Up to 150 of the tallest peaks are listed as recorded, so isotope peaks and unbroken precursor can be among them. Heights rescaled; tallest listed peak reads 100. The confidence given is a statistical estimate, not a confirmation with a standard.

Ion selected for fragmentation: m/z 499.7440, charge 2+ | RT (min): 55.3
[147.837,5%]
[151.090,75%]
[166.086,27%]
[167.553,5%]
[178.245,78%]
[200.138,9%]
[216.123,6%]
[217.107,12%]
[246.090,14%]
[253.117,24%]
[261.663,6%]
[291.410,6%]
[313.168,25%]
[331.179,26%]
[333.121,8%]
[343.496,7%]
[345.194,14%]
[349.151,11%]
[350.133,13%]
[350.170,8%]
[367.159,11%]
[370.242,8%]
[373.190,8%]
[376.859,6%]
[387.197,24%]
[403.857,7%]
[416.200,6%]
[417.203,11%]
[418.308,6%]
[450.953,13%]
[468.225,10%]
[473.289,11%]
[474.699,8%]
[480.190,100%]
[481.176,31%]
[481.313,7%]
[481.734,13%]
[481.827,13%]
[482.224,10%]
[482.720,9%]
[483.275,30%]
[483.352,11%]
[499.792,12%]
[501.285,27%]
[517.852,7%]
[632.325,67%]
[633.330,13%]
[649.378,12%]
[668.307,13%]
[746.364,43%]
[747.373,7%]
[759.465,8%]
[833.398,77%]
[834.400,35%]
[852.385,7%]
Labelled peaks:
ion	m/z
y1 +F	166.086
y2 +S	253.117
y3 +N	367.159
y6 +GIM	668.307
b2 +KA	200.138
b3 +M	331.179
b6 +GIM	632.325
b7 +N	746.364
b8 +S	833.398
b8++	417.203
y3-H2O	349.151
y3-NH3	350.133
y4-H2O	480.190
y4-NH3	481.176
b3-H2O	313.168
b5-H2O	483.275
int. MN	246.090
int. MNS	333.121
int. AMGI	373.190
b6 isotope	633.330
b7 isotope	747.373
b8 isotope	834.400
Peptide: KAMGIMNSF, 0.99
PTMs: none
Elemental formula: C43H71N11O12S2
Calculated mass: 997.4725 Da
Error: +0.9 ppm
Explained intensity: 57%
Bond coverage: 5 of 8
Neutral mass: 997.473 Da
Order not fixed by the main ion series: K1-A2, G4-M6

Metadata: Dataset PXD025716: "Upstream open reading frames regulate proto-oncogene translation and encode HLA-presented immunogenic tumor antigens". Sample from Homo sapiens. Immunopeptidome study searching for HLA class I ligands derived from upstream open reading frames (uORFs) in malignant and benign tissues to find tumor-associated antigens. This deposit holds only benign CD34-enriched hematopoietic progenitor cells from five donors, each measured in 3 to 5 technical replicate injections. Recorded for this sample: material: CD34-enriched hematopoietic progenitor cells from mobilized blood; clinical group: benign (no hematological malignancy); extract: HLA class I peptides (W6/32 immunoaffinity); method: nano-LC-MS/MS, Orbitrap Fusion Lumos, CID, positive. The spectra come from peptides that were not subjected to protease digestion. Fragmentation by CID.